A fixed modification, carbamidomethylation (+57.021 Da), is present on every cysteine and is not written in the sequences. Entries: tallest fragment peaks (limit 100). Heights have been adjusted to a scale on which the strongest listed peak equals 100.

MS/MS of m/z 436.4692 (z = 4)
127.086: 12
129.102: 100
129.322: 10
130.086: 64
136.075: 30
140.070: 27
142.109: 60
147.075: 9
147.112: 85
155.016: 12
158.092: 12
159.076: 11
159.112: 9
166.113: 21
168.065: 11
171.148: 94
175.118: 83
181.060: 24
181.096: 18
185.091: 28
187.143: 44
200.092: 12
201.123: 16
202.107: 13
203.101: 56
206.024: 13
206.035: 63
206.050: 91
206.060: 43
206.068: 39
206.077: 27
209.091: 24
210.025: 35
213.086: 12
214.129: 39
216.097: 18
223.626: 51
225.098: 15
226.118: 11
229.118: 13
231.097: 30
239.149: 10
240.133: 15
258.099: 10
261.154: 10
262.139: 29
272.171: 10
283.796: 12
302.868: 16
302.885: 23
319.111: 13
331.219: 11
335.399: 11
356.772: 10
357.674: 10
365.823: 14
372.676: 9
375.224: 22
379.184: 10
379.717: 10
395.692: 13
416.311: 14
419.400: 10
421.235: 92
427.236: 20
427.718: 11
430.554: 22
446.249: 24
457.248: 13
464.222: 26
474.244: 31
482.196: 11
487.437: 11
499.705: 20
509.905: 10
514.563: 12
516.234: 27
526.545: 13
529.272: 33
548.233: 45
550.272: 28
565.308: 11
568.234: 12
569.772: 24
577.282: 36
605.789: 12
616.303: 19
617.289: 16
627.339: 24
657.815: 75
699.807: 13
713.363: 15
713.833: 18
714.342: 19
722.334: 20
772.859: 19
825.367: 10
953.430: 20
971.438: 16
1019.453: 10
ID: VVTESQKEQHSDLDK
How sure: 99%
PTMs: none | Formula: C72H119N21O29 | Calculated monoisotopic mass: 1741.8483 Da | Precursor error: -0.3 ppm | Matched intensity: 27% | Bonds covered: 10 of 14 | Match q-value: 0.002 | Protein: Peripherin (Prph, P15331) | Measured neutral mass: 1741.848 Da | Order not fixed by the main ion series: S5-Q6, E8-Q9, S11-D12
Fragment assignments: {"y1": 147.112, "y2": 262.139, "y3": 375.224, "y5": 577.282, "y6": 714.342, "y6²⁺": 357.674, "y8": 971.438, "y9²⁺": 550.272, "y11²⁺": 657.815, "y12²⁺": 722.334, "y13²⁺": 772.859, "y1-H2O": 129.102, "y1-NH3": 130.086, "y7-NH3": 825.367, "y8-H2O": 953.430, "y10-NH3²⁺": 605.789, "y12-NH3²⁺": 713.833, "a2": 171.148, "int. EQHS": 482.196}

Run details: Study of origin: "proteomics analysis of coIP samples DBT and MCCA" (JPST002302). Taxonomy: Mus musculus. Sample conditions: genotype: wild type; treatment: anti-MCCA antibody pull-down. The protease used was trypsin. Spectra were recorded on Q Exactive using HCD fragmentation.